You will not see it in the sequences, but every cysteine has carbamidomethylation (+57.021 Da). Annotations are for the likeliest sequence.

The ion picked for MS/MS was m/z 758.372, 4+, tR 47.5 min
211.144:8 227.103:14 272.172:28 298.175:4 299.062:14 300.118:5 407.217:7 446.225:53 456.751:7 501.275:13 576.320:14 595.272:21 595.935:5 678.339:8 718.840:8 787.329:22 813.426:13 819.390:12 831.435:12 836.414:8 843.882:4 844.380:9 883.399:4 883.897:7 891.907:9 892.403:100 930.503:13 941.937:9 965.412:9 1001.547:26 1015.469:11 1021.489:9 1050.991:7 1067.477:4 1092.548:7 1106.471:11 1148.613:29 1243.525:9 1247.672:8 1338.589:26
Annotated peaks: 211.14 = int PI | 227.10 = int EP | 298.18 = int PIS | 300.12 = int PSD | 407.22 = b8-H2O++ | 446.23 = y4 | 456.75 = b9-H2O++ | 501.28 = b10++ | 576.32 = b5 | 595.27 = y16+++ | 678.34 = int PISGWH | 787.33 = y14++ | 813.43 = b8-H2O | 819.39 = y7 | 831.44 = b8 | 843.88 = y15++ | 883.40 = y16-H2O++ | 883.90 = y16-NH3++ | 892.40 = y16++ | 930.50 = b9 | 941.94 = y17++ | 1001.55 = b10 | 1015.47 = y18++ | 1050.99 = y19++ | 1106.47 = y10 | 1148.61 = b11 | 1243.53 = y11 | 1247.67 = b12
ID: KIGYNPASVAFVPISGWHGDN[+0.9840]MLEPSDK
Estimated probability: 85%
Modified residues: deamidation on N21; Theoretical neutral mass: 3029.4593 Da; Matched intensity: 77%; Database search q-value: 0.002; Precursor neutral mass: 3029.459 Da; Residues the ladder does not order: K1-N5, P6-S8, S15-W17, G19-N21, M22-E24, P25-K28

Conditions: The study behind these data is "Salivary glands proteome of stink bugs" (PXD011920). Sample details: material: salivary glands (mature females); extract: soluble protein, trypsin digest. Protein digestion was performed with trypsin. Instrument: Q Exactive Plus.